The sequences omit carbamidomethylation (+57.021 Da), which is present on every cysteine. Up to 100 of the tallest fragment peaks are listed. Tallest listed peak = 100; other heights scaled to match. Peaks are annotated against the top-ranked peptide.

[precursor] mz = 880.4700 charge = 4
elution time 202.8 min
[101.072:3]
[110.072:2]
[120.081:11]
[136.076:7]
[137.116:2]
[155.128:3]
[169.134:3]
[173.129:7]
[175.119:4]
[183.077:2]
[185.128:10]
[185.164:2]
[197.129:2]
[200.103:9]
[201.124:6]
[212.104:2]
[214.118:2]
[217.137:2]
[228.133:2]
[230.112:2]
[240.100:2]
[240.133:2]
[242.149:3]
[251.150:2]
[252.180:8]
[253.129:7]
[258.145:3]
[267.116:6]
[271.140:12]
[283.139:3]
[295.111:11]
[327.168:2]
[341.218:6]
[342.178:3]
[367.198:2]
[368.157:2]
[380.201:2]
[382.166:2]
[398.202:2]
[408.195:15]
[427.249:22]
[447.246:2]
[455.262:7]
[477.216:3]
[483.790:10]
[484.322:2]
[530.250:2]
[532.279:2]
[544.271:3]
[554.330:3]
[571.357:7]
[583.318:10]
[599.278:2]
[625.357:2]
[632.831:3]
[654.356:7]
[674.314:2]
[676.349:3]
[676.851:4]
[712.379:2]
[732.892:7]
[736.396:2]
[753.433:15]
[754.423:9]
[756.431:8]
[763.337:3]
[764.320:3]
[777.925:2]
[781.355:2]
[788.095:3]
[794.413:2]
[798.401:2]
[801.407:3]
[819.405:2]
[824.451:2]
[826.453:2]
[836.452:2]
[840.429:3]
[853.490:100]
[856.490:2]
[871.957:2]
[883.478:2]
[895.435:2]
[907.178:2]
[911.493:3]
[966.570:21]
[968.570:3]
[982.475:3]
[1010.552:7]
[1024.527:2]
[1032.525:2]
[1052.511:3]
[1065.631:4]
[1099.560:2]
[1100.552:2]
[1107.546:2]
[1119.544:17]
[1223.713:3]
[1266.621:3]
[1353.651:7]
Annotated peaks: 175.119 y1, 484.322 y4, 571.357 y5, 756.431 y7, 853.490 y8, 427.249 y8^2+, 966.570 y9, 483.790 y9^2+, 1065.631 y10, 1223.713 y12, 200.103 b2, 271.140 b3, 342.178 b4, 455.262 b5, 583.318 b6, 654.356 b7, 753.433 b8, 911.493 b10, 1010.552 b11, 554.330 y5-NH3, 836.452 y8-NH3, 183.077 b2-NH3, 253.129 b3-H2O, 736.396 b8-NH3, 169.134 internal PV-CO, 173.129 internal SL-CO, 185.128 internal AL, 197.129 internal PV, 201.124 internal SL, 212.104 internal GGP, 228.133 internal VQ, 240.133 internal AVS-H2O, 242.149 internal LQ, 258.145 internal AVS, 283.139 internal PGQ, 101.072 imm. Q
Putative peptide: AQAALQAVSAVQSGSLALSGGPSNEGTVLPGQSPVLR selected as M+1
Probability correct: 0.35
Alternatives: AQAALQAVSAVQSGSLALSGGPSN[+0.9840]EGTVLPGQSPVLR (prob. 0.30); AQAALQAVSAVQ[+0.9840]SGSLALSGGPSNEGTVLPGQSPVLR (prob. 0.20)
Protein match: Polypyrimidine tract-binding protein 3 (PTBP3, O95758) | Position in protein: 147-183 | Precursor neutral mass: 3517.851 Da (M+1 peak)

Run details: The sample analysed here came from Homo sapiens. Sample details: material: formalin-fixed paraffin-embedded tumor tissue; clinical group: diffuse large B-cell lymphoma; mixed: patient tumor and super-SILAC cell line standard; extract: tryptic peptides, strong anion exchange fractionation. Cleaved with trypsin. Fragmentation type: HCD.